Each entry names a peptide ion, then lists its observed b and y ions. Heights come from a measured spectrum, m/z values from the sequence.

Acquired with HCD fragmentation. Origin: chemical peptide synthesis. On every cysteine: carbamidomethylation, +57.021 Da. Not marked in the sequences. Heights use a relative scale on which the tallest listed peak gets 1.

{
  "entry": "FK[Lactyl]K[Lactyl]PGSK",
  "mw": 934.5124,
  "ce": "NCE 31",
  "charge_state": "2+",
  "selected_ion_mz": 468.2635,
  "moz": [147.113, 234.145, 291.166, 348.192, 351.695, 388.219, 394.729, 548.308, 588.335, 702.382, 788.451, 789.414],
  "rel_int": [0.088, 0.087, 0.124, 0.382, 0.007, 1.000, 0.109, 0.218, 0.818, 0.012, 0.291, 0.014],
  "ann": ["y1", "y2", "y3", "b2", "b5++", "y4", "y6++", "b3", "y5", "b5", "y6", "b6"]
}

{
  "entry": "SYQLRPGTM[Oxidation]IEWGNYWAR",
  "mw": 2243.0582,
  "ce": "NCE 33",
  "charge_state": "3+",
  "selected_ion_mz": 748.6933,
  "moz": [175.119, 246.156, 251.103, 379.161, 432.235, 452.238, 476.725, 492.245, 525.755, 582.298, 595.299, 646.819, 648.346, 709.342, 739.858, 750.340, 766.363, 768.369, 798.867, 802.421, 825.391, 876.917, 903.468, 933.459, 952.442, 997.489, 1050.504, 1081.485, 1163.588, 1194.569, 1292.630],
  "rel_int": [0.184, 0.100, 0.161, 0.163, 0.114, 0.031, 0.018, 0.027, 0.142, 0.023, 0.118, 0.027, 0.415, 0.149, 0.031, 0.015, 0.804, 0.048, 0.083, 0.030, 0.013, 0.104, 0.065, 0.203, 1.000, 0.213, 0.211, 0.417, 0.049, 0.168, 0.169],
  "ann": ["y1", "y2", "b2", "b3", "y3", "b8++", "y7++", "b4", "b9++", "b10++", "y4", "b11++", "b5", "y5", "b12++", "y12++", "y6", "b13++", "y13++", "b7", "b14++", "y14++", "b8", "y15++", "y7", "y16++", "b9", "y8", "b10", "y9", "b11"]
}

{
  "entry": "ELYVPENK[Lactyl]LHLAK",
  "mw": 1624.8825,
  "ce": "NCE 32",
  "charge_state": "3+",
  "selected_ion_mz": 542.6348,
  "moz": [147.113, 166.121, 218.150, 234.650, 243.134, 331.234, 391.250, 406.197, 448.272, 468.293, 505.266, 512.793, 523.264, 561.319, 581.377, 602.318, 610.854, 692.385, 731.361, 781.493, 845.404, 895.536, 1024.579, 1121.631],
  "rel_int": [0.169, 0.001, 0.159, 0.005, 0.244, 0.129, 0.005, 0.059, 0.017, 0.142, 0.010, 0.023, 0.013, 1.000, 0.077, 0.001, 0.064, 0.042, 0.015, 0.037, 0.001, 0.126, 0.046, 0.111],
  "ann": ["y1", "y3++", "y2", "y4++", "b2", "y3", "y6++", "b3", "y7++", "y4", "b4", "y8++", "b8++", "y9++", "y5", "b5", "y10++", "y11++", "b6", "y6", "b7", "y7", "y8", "y9"]
}

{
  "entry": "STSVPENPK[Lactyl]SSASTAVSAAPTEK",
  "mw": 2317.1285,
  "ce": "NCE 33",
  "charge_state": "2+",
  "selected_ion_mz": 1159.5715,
  "moz": [147.113, 189.087, 276.119, 276.155, 472.240, 474.256, 545.293, 616.330, 703.362, 802.412, 802.430, 812.378, 859.434, 873.468, 972.481, 974.515, 1061.547, 1132.584, 1219.616, 1306.649, 1603.817, 1943.956],
  "rel_int": [0.053, 0.126, 0.098, 0.079, 0.059, 1.000, 0.253, 0.088, 0.511, 0.453, 0.453, 0.061, 0.078, 0.186, 0.287, 0.061, 0.239, 0.109, 0.276, 0.418, 0.503, 0.144],
  "ann": ["y1", "b2", "b3", "y2", "b5", "y4", "y5", "y6", "y7", "y16++", "y8", "b8", "y17++", "y9", "y19++", "y10", "y11", "y12", "y13", "y14", "y16", "y19"]
}

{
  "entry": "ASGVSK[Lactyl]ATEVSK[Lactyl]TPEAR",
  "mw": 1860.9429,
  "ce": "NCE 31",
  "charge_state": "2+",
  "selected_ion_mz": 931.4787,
  "moz": [159.076, 175.119, 216.098, 246.156, 315.166, 375.199, 402.198, 472.251, 573.299, 595.307, 602.314, 645.333, 673.352, 773.415, 844.423, 860.447, 903.442, 959.516, 1002.510, 1088.558, 1089.542, 1189.606, 1260.643, 1460.759, 1547.791],
  "rel_int": [0.029, 0.312, 0.202, 0.221, 0.145, 0.012, 0.056, 0.792, 0.615, 0.023, 0.110, 0.072, 0.169, 0.182, 0.013, 1.000, 0.077, 0.539, 0.047, 0.324, 0.261, 0.854, 0.751, 0.166, 0.251],
  "ann": ["b2", "y1", "b3", "y2", "b4", "y3", "b5", "y4", "y5", "y10++", "b6", "b12++", "b7", "y6", "b16++", "y7", "b9", "y8", "b10", "y9", "b11", "y10", "y11", "y12", "y13"]
}

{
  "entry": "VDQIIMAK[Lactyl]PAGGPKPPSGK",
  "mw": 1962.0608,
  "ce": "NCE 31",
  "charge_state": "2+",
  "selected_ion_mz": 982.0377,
  "moz": [147.113, 343.161, 456.245, 485.272, 569.329, 627.332, 700.370, 754.419, 767.441, 824.462, 895.500, 992.552, 1192.668, 1263.706, 1394.746, 1507.830],
  "rel_int": [0.052, 0.570, 0.336, 0.427, 0.073, 0.030, 0.111, 0.050, 0.076, 0.063, 0.022, 1.000, 0.099, 0.167, 0.202, 0.052],
  "ann": ["y1", "b3", "b4", "y5", "b5", "b12++", "b6", "y15++", "y8", "y9", "y10", "y11", "y12", "y13", "y14", "y15"]
}

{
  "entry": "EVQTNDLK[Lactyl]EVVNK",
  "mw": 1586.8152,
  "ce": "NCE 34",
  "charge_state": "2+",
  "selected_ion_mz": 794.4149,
  "moz": [147.113, 229.118, 261.156, 357.177, 360.224, 459.293, 588.335, 788.451, 901.535, 1016.562, 1130.605, 1231.653],
  "rel_int": [0.988, 0.452, 1.000, 0.229, 0.768, 0.387, 0.535, 0.422, 0.372, 0.372, 0.479, 0.511],
  "ann": ["y1", "b2", "y2", "b3", "y3", "y4", "y5", "y6", "y7", "y8", "y9", "y10"]
}

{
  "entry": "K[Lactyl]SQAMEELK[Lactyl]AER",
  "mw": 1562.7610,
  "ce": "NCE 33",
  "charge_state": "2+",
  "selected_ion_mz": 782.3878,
  "moz": [175.119, 288.155, 304.162, 375.199, 416.214, 487.251, 539.266, 575.315, 618.292, 688.399, 817.441, 946.484, 1077.525, 1148.562, 1260.614, 1276.620, 1363.652],
  "rel_int": [0.930, 0.457, 0.214, 0.388, 0.436, 0.175, 0.178, 0.214, 0.138, 0.232, 0.429, 0.876, 1.000, 0.990, 0.138, 0.425, 0.697],
  "ann": ["y1", "b2", "y2", "y3", "b3", "b4", "y8++", "y4", "b5", "y5", "y6", "y7", "y8", "y9", "b10", "y10", "y11"]
}